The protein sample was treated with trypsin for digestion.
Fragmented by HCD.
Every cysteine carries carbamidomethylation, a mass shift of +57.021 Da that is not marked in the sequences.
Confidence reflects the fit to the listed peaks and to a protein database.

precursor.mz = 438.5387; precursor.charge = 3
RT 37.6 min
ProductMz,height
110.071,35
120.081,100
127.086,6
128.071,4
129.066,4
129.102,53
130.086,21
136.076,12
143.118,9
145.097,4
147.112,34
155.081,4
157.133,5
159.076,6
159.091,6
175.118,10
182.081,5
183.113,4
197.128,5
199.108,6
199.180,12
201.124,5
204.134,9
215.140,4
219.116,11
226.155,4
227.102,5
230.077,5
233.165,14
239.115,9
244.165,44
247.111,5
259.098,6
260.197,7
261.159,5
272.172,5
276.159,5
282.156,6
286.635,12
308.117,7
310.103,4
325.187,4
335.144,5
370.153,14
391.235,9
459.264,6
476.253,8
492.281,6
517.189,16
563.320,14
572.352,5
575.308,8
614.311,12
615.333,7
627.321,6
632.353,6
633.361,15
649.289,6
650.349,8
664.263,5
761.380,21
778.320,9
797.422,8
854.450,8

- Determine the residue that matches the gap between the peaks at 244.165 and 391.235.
  Peak-to-peak difference 147.070; matches phenylalanine (F), residue mass 147.068.

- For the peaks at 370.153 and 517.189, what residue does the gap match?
  Spacing 147.036 -> methionine (M) with oxidation, residue mass 147.035.

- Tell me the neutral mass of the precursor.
  Take the m/z, subtract 1.00728, multiply what remains by 3, and you get 1312.594 Da.

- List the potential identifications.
  - HTMM[+15.9949]FSATFPK | 0.95

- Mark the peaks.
  110.071 is imm H | 120.081 is imm F | 129.102 is y(1)-H2O | 130.086 is y(1)-NH3 | 147.112 is y(1) | 159.076 is int. SA | 226.155 is y(2)-H2O | 239.115 is b(2) | 244.165 is y(2) | 259.098 is b(4)++ | 370.153 is b(3) | 391.235 is y(3) | 492.281 is y(4) | 517.189 is b(4) | 563.320 is y(5) | 650.349 is y(6) | 664.263 is b(5) | 797.422 is y(7)

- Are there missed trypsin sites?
  No.

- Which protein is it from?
  ATP-dependent RNA helicase DDX3X (DDX3X, O00571, Homo sapiens), residues 377 to 387; the same sequence is also encoded elsewhere (other genes: 4).

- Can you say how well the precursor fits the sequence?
  The m/z calculates to 438.5387, so the error is -0.1 ppm.